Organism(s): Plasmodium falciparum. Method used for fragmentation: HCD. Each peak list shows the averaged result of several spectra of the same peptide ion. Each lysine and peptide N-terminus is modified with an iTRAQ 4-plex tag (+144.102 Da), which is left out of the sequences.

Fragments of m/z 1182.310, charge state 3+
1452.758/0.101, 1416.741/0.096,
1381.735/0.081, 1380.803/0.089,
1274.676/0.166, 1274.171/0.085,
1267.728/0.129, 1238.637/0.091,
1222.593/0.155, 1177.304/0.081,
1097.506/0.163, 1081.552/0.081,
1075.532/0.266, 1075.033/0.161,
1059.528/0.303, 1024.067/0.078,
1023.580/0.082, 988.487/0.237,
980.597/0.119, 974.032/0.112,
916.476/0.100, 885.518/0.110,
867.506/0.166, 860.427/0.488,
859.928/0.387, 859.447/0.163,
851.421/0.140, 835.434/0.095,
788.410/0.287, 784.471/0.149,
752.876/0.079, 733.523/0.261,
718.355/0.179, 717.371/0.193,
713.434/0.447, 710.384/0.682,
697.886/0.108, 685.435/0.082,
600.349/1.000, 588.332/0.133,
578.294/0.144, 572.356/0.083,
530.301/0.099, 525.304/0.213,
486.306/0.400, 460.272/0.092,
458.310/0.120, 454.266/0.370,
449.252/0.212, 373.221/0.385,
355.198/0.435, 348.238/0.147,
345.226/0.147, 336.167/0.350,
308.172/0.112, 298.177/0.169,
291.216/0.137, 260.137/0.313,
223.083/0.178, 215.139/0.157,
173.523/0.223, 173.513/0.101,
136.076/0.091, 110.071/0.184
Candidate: DILNIATIASNNDVHMGQIIANAYDKLGK (very high)
Calculated monoisotopic mass: 3543.9085 Da
Matched intensity: 41%
Labelled peaks: 110.071: immonium H, 136.076: immonium Y, 215.139: internal TI, 260.137: b(1), 291.216: y(1), 345.226: a(2), 348.238: y(2), 373.221: b(2), 458.310: a(3), 486.306: b(3), 572.356: a(4), 600.349: b(4), 685.435: a(5), 713.434: b(5), 733.523: y(4), 784.471: b(6), 867.506: b(7)-H2O, 885.518: b(7), 980.597: b(8)-H2O, 1023.580: y(16)^2, 1024.067: y(16)^2 iso1, 1267.728: y(9), 1274.171: y(21)^2, 1274.676: y(21)^2 iso1, 1380.803: y(10), 1416.741: y(24)^2